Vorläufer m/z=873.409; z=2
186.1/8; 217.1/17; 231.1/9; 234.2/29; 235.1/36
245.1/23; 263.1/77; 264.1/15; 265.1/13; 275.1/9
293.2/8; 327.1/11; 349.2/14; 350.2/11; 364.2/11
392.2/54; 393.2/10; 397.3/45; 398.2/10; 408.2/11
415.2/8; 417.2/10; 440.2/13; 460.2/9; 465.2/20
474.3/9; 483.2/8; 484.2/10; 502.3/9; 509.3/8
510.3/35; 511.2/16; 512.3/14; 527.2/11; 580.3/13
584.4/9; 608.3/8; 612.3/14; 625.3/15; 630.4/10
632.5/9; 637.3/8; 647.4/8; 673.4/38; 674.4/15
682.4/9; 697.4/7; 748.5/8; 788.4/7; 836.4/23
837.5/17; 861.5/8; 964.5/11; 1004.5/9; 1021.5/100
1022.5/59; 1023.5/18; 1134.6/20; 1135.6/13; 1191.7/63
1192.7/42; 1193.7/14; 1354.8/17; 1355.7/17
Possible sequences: {"FDEYGIGQYYLYSK": "99%"}
PTMs: none; Chemical formula: C84H112N16O25; Explained intensity: 69%; Order taken from the database: F1-D2, S13-K14
Annotated peaks:
217.1 → y(2)-NH3
234.2 → y(2)
235.1 → a(2)
245.1 → b(2)-H2O
263.1 → b(2)
364.2 → a(3)
392.2 → b(3)
393.2 → b(3)+i
397.3 → y(3)
398.2 → y(3)+i
483.2 → y(7)(2+)
510.3 → y(4)
511.2 → y(4)+i
527.2 → a(4)
612.3 → b(5)
673.4 → y(5)
674.4 → y(5)+i
697.4 → a(6)
836.4 → y(6)
964.5 → y(7)
1004.5 → y(8)-NH3
1021.5 → y(8)
1022.5 → y(8)+i
1134.6 → y(9)
1135.6 → y(9)+i
1191.7 → y(10)
1192.7 → y(10)+i
1354.8 → y(11)
1355.7 → y(11)+i

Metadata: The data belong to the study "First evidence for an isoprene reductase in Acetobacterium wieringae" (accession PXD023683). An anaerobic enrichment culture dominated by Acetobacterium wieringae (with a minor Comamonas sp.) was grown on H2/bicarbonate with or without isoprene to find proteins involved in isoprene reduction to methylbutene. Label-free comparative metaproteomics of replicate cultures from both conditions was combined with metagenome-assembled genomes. Experimental condition: organism: enrichment culture (Acetobacterium wieringae and Comamonas sp.); material: cells; medium: H2/bicarbonate minimal medium; treatment: isoprene; time: 10 days. The sample was digested using trypsin. For these measurements the instrument was Orbitrap Fusion Lumos and fragmentation was done by HCD. Low-resolution MS/MS; allow 0.5 m/z on fragment masses.